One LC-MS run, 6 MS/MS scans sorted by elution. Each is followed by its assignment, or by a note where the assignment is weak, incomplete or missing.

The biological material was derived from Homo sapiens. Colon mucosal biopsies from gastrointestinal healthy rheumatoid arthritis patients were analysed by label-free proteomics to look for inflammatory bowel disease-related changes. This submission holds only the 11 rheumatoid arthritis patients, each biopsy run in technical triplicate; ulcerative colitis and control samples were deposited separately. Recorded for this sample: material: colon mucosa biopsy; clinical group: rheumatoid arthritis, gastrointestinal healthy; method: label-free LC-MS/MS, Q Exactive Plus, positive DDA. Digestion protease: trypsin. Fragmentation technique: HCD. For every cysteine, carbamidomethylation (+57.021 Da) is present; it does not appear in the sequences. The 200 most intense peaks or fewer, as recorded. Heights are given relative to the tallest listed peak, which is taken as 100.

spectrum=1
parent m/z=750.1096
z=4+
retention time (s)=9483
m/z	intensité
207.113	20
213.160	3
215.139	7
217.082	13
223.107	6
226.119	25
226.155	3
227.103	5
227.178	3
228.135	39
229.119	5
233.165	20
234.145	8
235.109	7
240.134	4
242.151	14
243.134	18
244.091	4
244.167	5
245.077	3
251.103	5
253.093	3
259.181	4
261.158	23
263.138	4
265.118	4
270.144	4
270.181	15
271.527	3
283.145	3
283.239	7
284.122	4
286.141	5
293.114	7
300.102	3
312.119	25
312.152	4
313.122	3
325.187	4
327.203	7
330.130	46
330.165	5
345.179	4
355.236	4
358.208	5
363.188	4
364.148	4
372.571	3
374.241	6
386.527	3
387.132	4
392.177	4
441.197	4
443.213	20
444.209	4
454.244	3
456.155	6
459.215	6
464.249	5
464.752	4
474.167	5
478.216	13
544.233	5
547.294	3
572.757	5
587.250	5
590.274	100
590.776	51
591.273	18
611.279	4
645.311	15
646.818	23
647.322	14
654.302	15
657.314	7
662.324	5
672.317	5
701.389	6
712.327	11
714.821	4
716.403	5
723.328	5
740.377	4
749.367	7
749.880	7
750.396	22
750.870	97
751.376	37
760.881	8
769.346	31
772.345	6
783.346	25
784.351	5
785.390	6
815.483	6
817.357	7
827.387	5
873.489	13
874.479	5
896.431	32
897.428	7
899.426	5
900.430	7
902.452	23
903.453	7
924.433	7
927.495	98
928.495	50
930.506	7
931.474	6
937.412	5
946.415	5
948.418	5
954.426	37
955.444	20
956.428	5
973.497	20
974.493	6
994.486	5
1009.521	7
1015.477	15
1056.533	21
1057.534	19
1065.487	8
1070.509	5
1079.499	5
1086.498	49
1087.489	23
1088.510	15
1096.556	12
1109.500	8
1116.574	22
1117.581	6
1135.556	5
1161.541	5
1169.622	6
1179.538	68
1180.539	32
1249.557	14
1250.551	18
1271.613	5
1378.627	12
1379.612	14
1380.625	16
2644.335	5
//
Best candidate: KPPMMSIDDAYEVLNLPQGQGPHDESK selected as M+1
ID confidence: tentative, 55%
Also possible: KPPMMSIDDAYEVLN[Deamidated]LPQGQGPHDESK [speculative, 35%]
Either deamidation, or the instrument picked a heavier isotope.
Precursor neutral mass: 2996.409 Da (M+1 peak)
Peak identities under the best match: 590.274 is y11^2, 1179.538 is y11, 590.776 is y11^2 iso1, 1086.498 is b10, 954.426 is y9, 1180.539 is y11 iso1, 769.346 is y7, 646.818 is y12^2, 591.273 is y11^2 iso2, 1250.551 is b11 iso1, 654.302 is b6-H2O, 1015.477 is b9, 647.322 is y12^2 iso1, 1249.557 is b11, 478.216 is y4, 1378.627 is b12, 712.327 is y6, 234.145 is y2, 327.203 is int(VLN), 657.314 is int(PPMMSI), 924.433 is y25^3, 900.430 is b8, 937.412 is y9-NH3, 672.317 is b6, 1161.541 is y11-H2O, 325.187 is int(NLP), 345.179 is y3-H2O, 363.188 is y3, 364.148 is int(AYE), 226.155 is b2, 454.244 is b4

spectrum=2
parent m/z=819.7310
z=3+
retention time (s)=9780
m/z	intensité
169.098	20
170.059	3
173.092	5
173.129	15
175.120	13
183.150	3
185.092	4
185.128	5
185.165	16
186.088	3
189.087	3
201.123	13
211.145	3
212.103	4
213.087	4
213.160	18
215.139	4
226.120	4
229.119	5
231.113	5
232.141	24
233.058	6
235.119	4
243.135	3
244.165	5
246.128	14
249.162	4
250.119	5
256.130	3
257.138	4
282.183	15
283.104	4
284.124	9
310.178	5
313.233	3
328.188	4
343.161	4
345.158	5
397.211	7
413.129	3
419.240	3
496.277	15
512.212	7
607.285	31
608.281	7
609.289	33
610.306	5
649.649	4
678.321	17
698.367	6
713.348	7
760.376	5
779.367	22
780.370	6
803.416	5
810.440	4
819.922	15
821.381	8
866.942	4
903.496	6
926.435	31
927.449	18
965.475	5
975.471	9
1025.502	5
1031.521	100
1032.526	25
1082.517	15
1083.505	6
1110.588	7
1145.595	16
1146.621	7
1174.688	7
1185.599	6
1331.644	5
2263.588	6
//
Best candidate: VLVNDGDVYNPSTGVFTAPYDGR selected as M+1
ID confidence: good, 85%
Also possible: none in contention
Mods: none
Monoisotopic mass: 2455.1656 Da
Cleavages seen: 11 of 22
Precursor neutral mass: 2456.171 Da (M+1 peak)
Peak identities: 607.285 is y5, 926.435 is y8, 232.141 is y2, 779.367 is y7, 213.160 is b2, 678.321 is y6, 185.165 is a2, 1082.517 is y10, 175.120 is y1, 975.471 is b9, 713.348 is b7, 780.370 is y7 iso1, 1025.502 is y9, 343.161 is int(PSTG)

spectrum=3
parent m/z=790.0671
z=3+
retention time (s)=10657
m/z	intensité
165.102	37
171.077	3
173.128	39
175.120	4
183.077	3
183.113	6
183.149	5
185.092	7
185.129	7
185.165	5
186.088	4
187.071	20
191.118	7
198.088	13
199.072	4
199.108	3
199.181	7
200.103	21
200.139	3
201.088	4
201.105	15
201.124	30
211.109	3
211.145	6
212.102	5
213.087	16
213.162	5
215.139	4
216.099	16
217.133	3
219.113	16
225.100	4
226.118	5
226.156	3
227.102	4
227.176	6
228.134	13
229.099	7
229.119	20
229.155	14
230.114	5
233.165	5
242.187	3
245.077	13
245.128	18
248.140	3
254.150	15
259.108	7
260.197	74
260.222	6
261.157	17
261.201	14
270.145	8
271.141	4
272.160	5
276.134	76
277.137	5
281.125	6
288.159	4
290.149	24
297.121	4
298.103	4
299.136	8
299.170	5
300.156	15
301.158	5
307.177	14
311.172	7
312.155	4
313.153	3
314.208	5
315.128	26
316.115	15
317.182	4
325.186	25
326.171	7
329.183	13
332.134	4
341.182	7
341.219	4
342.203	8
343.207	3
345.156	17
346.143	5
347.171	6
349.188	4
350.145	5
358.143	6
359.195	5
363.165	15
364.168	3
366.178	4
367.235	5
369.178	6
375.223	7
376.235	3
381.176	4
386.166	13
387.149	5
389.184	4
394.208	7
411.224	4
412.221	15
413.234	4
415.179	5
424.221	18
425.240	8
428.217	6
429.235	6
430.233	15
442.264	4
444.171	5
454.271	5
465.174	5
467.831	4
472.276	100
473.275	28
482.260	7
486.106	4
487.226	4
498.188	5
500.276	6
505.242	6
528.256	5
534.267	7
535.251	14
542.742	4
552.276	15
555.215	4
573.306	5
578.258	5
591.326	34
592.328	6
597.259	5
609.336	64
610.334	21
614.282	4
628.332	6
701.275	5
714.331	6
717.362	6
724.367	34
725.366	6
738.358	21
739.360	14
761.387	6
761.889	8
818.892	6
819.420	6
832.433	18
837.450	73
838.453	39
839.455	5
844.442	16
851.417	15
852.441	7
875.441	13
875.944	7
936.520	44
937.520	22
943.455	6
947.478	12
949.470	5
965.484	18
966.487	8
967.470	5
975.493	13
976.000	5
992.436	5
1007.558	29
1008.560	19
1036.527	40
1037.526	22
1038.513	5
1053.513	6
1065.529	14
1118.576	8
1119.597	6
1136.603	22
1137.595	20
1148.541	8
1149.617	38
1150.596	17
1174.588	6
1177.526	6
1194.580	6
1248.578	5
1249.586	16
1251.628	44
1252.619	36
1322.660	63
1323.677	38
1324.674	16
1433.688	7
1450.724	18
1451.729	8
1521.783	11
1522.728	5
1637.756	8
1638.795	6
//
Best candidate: AAFQSLLDAQADEAVLDHPDLK selected as M+1
ID confidence: good, 90%
Also possible: none in contention
Mods: none
Monoisotopic mass: 2366.1754 Da
Cleavages seen: 18 of 21
Precursor neutral mass: 2367.179 Da (M+1 peak)
Peak identities: 472.276 is y4, 260.197 is y2, 837.450 is y7, 609.336 is y5, 1322.660 is y12, 936.520 is y8, 1251.628 is y11, 838.453 is y7 iso1, 724.367 is y6, 591.326 is y5-H2O, 1007.558 is y9, 473.275 is y4 iso1, 290.149 is b3, 1136.603 is y10, 937.520 is y8 iso1, 610.334 is y5 iso1, 1008.560 is y9 iso1, 1450.724 is y13, 345.156 is int(FQS-H2O), 363.165 is int(FQS), 316.115 is int(ADE), 300.156 is int(LDA), 261.201 is y2 iso1, 329.183 is int(QSL), 386.166 is int(DAQA), 875.441 is y16^2, 975.493 is y18^2, 1521.783 is y14, 1451.729 is y13 iso1, 342.203 is int(LLD), 1118.576 is y10-H2O, 761.889 is y14^2 iso1, 875.944 is y16^2 iso1, 1433.688 is y13-NH3, 311.172 is int(QSL-H2O), 375.223 is y3, 326.171 is int(PDL), 592.328 is y5-H2O iso1, 761.387 is y14^2, 428.217 is int(LDAQ), 347.171 is int(AFQ), 429.235 is int(SLLD), 717.362 is y13-NH3^2, 505.242 is b5, 818.892 is y15^2, 725.366 is y6 iso1, 839.455 is y7 iso2, 350.145 is int(DHP), 314.208 is int(SLL), 976.000 is y18^2 iso1, 301.158 is int(LDA) iso1, 444.171 is int(QADE), 465.174 is int(DHPD), 454.271 is y4-H2O, 487.226 is b5-H2O, 271.141 is int(AQA), 298.103 is int(ADE-H2O), 366.178 is int(LDH), 364.168 is int(FQS) iso1, 343.207 is int(LLD) iso1, 242.187 is y2-H2O

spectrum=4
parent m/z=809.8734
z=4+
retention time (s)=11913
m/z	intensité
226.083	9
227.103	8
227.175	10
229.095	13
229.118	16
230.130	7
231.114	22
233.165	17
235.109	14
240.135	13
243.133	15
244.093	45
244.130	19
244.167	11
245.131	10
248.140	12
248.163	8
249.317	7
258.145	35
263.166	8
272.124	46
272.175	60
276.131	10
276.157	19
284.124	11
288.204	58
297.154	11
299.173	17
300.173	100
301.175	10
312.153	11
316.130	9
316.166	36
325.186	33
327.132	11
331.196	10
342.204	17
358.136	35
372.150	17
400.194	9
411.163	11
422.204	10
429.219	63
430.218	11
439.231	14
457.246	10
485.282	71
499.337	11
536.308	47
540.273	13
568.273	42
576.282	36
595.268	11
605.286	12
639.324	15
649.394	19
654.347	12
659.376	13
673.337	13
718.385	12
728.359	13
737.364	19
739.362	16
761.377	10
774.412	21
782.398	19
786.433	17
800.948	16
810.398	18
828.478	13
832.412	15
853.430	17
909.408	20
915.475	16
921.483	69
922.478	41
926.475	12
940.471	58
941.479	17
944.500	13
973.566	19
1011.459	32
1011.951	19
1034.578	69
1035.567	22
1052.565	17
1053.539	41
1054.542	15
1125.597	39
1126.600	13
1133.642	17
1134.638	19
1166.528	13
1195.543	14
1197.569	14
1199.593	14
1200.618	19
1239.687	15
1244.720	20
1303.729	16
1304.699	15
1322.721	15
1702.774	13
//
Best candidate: LWEFPINNEAGFDDDGSEFHEHIFLEK selected as M+1
ID confidence: fair, 80%
Also possible: none in contention
Precursor neutral mass: 3235.464 Da (M+1 peak)
Peak identities: 300.173 is b2, 429.219 is b3, 272.175 is a2, 536.308 is y4, 568.273 is y14^3, 576.282 is b4, 258.145 is y2-H2O, 358.136 is int(NNE), 325.186 is int(PIN), 1011.459 is y17^2, 909.408 is y15^2, 276.157 is y2, 649.394 is y5, 786.433 is b6, 372.150 is int(NEAG), 1052.565 is y8, 1197.569 is b10-NH3, 439.231 is int(PINN), 1702.774 is y14, 673.337 is b5, 728.359 is y12-NH3^2, 301.175 is b2 iso1

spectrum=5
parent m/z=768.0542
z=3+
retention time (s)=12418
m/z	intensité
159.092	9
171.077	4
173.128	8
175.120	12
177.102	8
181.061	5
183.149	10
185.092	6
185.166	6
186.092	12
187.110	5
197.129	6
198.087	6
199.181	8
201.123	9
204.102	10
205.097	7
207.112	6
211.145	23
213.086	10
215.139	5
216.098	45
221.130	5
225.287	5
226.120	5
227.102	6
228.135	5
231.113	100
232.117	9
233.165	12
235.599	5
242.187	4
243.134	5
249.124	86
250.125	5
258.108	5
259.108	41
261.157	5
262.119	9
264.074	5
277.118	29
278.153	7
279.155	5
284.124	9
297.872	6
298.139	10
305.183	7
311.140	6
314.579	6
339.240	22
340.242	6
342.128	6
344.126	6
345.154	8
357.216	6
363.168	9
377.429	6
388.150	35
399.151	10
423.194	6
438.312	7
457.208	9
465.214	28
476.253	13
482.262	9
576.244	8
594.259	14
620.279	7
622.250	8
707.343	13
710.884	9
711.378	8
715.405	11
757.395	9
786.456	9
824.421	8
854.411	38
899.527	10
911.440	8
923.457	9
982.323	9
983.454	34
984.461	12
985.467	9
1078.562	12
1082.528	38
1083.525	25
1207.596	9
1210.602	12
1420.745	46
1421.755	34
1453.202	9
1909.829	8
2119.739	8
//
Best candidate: EFEFSQLPLKVEFLECSAK selected as M+1
ID confidence: good, 85%
Also possible: none in contention
Mods: only the fixed ones
Monoisotopic mass: 2300.1399 Da
Cleavages seen: 10 of 18
Precursor neutral mass: 2301.141 Da (M+1 peak)
Peak identities: 249.124 is a2, 1420.745 is y12, 216.098 is int(SQ), 259.108 is b2-H2O, 1082.528 is y9, 854.411 is y7, 388.150 is b3-H2O, 983.454 is y8, 1421.755 is y12 iso1, 277.118 is b2, 465.214 is y4, 1083.525 is y9 iso1, 211.145 is int(LP), 339.240 is int(PLK), 594.259 is y5, 707.343 is y6, 476.253 is int(FSQL), 984.461 is y8 iso1, 1210.602 is y10, 183.149 is int(LP-CO), 710.884 is y12^2, 201.123 is y2-NH3, 985.467 is y8 iso2, 363.168 is int(FSQ), 622.250 is b5-H2O, 576.244 is y5-H2O, 305.183 is y3, 438.312 is int(PLKV), 198.087 is int(SQ-H2O), 357.216 is int(KVE), 340.242 is int(PLK) iso1, 215.139 is int(LE-CO), 250.125 is a2 iso1, 243.134 is int(LE), 242.187 is int(LK)

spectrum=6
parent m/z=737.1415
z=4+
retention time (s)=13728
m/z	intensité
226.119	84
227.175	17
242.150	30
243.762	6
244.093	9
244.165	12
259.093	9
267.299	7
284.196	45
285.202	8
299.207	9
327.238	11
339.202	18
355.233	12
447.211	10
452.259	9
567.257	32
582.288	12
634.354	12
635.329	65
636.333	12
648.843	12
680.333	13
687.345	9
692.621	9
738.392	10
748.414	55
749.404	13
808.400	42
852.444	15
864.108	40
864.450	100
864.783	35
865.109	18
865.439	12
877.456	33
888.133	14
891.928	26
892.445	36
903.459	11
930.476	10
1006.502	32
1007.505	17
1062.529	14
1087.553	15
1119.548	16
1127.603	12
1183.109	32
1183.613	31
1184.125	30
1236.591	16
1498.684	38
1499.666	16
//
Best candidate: LGIAPQIQDLLGKVDFTEEEISNMRK selected as M+1
ID confidence: fair, 75%
Also possible: LGIAPQ[Deamidated]IQDLLGKVDFTEEEISNMRK [speculative, 10%]
Either deamidation, or the instrument picked a heavier isotope.
Precursor neutral mass: 2944.537 Da (M+1 peak)
Peak identities under the best match: 864.450 is y22^3 iso1, 635.329 is y5, 748.414 is y6, 284.196 is b3, 864.108 is y22^3, 1498.684 is y12, 864.783 is y22^3 iso2, 877.456 is y7, 1006.502 is y8, 1183.109 is y20^2, 1183.613 is y20^2 iso1, 242.150 is int(GIA), 1184.125 is y20^2 iso2, 891.928 is y15^2, 339.202 is int(PQI), 1007.505 is y8 iso1, 1236.591 is y10, 1062.529 is y18^2, 582.288 is int(PQIQD), 636.333 is y5 iso1, 355.233 is b4, 327.238 is a4, 299.207 is int(LGK), 285.202 is y2-H2O